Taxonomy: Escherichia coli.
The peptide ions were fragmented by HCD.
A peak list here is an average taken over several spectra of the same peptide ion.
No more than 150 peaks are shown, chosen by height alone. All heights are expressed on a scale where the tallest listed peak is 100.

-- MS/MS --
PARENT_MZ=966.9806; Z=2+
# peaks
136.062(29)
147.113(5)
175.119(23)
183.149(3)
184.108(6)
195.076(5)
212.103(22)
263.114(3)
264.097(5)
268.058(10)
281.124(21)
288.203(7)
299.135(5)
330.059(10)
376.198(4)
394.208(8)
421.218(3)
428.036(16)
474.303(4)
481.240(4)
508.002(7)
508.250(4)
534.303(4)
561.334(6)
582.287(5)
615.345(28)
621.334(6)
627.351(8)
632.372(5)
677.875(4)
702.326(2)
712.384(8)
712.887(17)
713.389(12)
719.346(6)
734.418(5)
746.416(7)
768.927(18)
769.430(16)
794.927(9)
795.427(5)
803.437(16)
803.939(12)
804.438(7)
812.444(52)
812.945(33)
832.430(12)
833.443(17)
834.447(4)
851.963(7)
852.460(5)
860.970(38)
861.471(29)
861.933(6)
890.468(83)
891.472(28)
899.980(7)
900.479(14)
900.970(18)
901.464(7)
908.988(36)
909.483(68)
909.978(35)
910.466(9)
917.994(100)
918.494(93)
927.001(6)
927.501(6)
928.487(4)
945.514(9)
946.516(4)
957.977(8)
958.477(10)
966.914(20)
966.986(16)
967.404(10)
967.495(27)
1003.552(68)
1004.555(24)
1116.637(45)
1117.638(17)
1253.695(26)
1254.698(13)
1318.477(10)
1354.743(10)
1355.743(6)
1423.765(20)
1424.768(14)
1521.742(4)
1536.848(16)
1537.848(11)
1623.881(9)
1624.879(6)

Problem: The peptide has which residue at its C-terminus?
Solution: R (arginine).

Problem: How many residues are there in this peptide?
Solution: Residue count: 18.

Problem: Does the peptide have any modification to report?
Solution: Yes. What should be reported: phosphorylation on S5.

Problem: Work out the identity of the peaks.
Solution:
y1 +R 175.119
y2 +I 288.203
y4 +SV 474.303
y5 +S 561.334
y6 +A 632.372
y7 +N 746.416
y8 +S 833.443
y9 +G 890.468
y10 +L 1003.552
y11 +L 1116.637
y12 +H 1253.695
y12^2 627.351
y13 +T 1354.743
y13^2 677.875
y14 +S[+79.9663] 1521.742
b2 +NP 212.103
b3 +S 299.135
y6-17 615.345
y14-98 1423.765
y14-98^2 712.384
y15-98 1536.848
y15-98^2 768.927
y16-98 1623.881
y16-98^2 812.444
y17-98^2 860.970
b2-17 195.076
b3-18 281.124
b4-18 394.208
b5-98 481.240
b6-98 582.287
b7-98 719.346
b8-98 832.430
b9-98 945.514
a2 184.108
precursor-98^2 917.994
precursor-18^2 957.977
precursor^2 966.986
y15-98^2 13C 769.430
y16-98^2 13C 812.945
y8 13C 834.447
y17-98^2 13C 861.471
y9 13C 891.472
precursor-98^2 13C 918.494
b9-98 13C 946.516
precursor-18^2 13C 958.477
precursor^2 13C 967.495
y10 13C 1004.555
y11 13C 1117.638
y12 13C 1254.698
y13 13C 1355.743
y14-98 13C 1424.768
y15-98 13C 1537.848
y16-98 13C 1624.879

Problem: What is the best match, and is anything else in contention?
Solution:
  NPSIS[+79.9663]THLLGSNASSVIR (0.99)

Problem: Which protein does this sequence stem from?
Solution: Universal stress protein UP12 (uspG, P39177), residues 115 to 132.

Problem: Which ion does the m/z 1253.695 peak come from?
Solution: The signal at m/z 1253.695 is annotated y12: the last 12 residues (HLLGSNASSVIR), charge 1+.

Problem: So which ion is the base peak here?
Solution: m/z 917.994: precursor-98^2, the whole peptide after loss of phosphoric acid.